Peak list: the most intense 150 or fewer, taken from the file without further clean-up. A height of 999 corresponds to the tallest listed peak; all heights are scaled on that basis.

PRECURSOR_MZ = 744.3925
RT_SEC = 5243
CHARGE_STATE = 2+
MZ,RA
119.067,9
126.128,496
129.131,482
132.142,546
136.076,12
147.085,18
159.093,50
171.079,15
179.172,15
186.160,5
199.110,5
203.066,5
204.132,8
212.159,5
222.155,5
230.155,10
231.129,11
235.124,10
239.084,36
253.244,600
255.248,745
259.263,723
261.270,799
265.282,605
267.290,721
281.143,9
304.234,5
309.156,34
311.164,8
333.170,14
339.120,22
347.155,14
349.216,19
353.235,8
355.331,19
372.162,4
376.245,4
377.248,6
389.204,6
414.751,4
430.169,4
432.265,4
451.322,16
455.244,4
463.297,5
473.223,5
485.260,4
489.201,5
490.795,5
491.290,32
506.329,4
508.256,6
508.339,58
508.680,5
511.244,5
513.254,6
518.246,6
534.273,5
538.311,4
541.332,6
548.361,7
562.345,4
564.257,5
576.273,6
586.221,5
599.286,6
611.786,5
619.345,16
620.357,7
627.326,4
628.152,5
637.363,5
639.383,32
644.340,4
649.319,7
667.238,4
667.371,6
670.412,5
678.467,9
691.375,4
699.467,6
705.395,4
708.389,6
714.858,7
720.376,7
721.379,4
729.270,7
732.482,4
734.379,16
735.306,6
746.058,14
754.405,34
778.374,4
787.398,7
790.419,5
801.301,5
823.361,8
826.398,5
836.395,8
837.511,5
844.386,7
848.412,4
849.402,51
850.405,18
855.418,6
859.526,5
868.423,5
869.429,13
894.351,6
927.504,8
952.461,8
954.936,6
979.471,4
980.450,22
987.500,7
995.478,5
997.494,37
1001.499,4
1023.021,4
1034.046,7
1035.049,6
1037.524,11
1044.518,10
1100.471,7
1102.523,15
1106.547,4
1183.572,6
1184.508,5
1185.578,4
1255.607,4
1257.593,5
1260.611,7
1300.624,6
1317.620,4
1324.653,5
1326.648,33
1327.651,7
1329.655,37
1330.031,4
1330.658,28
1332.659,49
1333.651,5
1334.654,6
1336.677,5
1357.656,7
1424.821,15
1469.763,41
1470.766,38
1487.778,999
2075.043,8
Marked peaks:
451.322 y(1) +K[+304.2071]
508.339 y(2) +G
639.383 y(3) +M
754.405 y(4) +D
869.429 y(5) +D
997.494 y(6) +Q
491.290 b(1) +[+304.2071]-W
619.345 b(2) +Q
734.379 b(3) +D
849.402 b(4) +D
980.450 b(5) +M
979.471 y(6)-H2O
463.297 a(1)
1487.778 prec
159.093 Imm-W
126.128 reporter ion
129.131 reporter ion
132.142 reporter ion
850.405 b(4) isotope
Suggested sequence: [+304.2071]-WQDDMGK[+304.2071]
Posterior probability: 90%
PTMs: a TMTpro tag on the N-terminus and a TMTpro tag on K7; Elemental formula: C53[13C]14H104N12[15N]4O19S; Calculated mass: 1486.7735 Da; Matched intensity: 36%; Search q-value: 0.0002; Protein: Large ribosomal subunit protein uL3 (Rpl3, A0A8C2MUL9); Position in protein: 138-144; Taxon: Cricetulus griseus; Order not shown by the fragments: none

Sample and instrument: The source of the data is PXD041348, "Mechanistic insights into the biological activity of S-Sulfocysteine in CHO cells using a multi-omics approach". Biological source: Cricetulus griseus. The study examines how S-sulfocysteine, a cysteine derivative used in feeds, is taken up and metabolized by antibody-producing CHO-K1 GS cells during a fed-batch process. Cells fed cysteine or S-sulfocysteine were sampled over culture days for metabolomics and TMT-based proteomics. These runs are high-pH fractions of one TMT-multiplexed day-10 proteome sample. Sample conditions: run type: fraction series; strain: CHO-K1 GS; material: cells; extract: tryptic peptides, high pH reversed-phase fraction; fraction: fraction 2. The sample was digested using trypsin. For these measurements the instrument was timsTOF Pro.